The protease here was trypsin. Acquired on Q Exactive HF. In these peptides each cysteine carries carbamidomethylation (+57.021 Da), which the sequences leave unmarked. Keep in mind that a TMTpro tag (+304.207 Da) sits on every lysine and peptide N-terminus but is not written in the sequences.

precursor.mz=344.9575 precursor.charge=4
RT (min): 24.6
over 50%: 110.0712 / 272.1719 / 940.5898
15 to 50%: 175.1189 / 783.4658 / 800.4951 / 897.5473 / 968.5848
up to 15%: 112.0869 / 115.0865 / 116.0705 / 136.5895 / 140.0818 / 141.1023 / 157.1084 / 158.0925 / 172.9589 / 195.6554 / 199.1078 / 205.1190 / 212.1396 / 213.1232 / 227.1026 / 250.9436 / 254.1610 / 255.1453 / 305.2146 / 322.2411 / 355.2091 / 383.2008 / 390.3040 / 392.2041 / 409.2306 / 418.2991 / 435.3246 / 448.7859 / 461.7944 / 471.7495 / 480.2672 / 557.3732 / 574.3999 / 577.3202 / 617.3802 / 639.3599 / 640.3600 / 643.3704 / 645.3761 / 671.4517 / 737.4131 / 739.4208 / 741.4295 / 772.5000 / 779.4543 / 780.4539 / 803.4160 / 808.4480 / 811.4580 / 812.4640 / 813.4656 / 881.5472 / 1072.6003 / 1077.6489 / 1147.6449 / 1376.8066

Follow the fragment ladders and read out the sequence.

The precursor at m/z 344.9575 with charge 4+ has a neutral mass of 1375.801 Da.

y series from the C-terminal end, starting value H2O + H+ (19.018):
y1 175.1189: +156.1011 = R
y2 272.1719: +97.0530 = P
y3 409.2306: +137.0587 = H
y4 480.2672: +71.0366 = A
y5 577.3202: +97.0530 = P
y7 803.4160: +226.0958 = a gap that may be E + P (this step gives no order)
Gap between the last y ion and the whole peptide (MH+): 573.39 = a gap that may be L/I + R, after taking off the terminal +304.21 (this step gives no order)

Beginning at a proton (1.007), read the b ions from the N-terminus:
b1 418.2991: +417.2918 = L/I with the terminal +304.21
b2 574.3999: +156.1008 = R
b3 671.4517: +97.0518 = P
b4 800.4951: +129.0434 = E
b5 897.5473: +97.0522 = P
b6 968.5848: +71.0375 = A
Step from the last b ion to MH+ less water: 390.21 = a gap (residues unknown)

The peptide comes out as IRPEPAHPR, calculated mass 1375.801 Da. The ladders do not distinguish L from I.

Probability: 0.99
Peak annotations: y(1) at 175.1189; y(2) at 272.1719; y(2)^2+ at 136.5895; y(3) at 409.2306; y(3)^2+ at 205.1190; y(4) at 480.2672; y(5) at 577.3202; y(7) at 803.4160; b(1) at 418.2991; b(2) at 574.3999; b(3) at 671.4517; b(4) at 800.4951; b(5) at 897.5473; b(6) at 968.5848; y(1)-H2O at 157.1084; y(1)-NH3 at 158.0925; y(2)-H2O at 254.1610; y(2)-NH3 at 255.1453; y(3)-NH3 at 392.2041; y(8)-NH3^2+ at 471.7495; b(2)-NH3 at 557.3732; b(4)-NH3 at 783.4658; a(1) at 390.3040; a(4) at 772.5000; a(6) at 940.5898; precursor at 1376.8066; int(PE-CO) at 199.1078; int(PE) at 227.1026; int(RPE) at 383.2008; imm H at 110.0712; imm R-NH3 at 112.0869; cleaved tag at 305.2146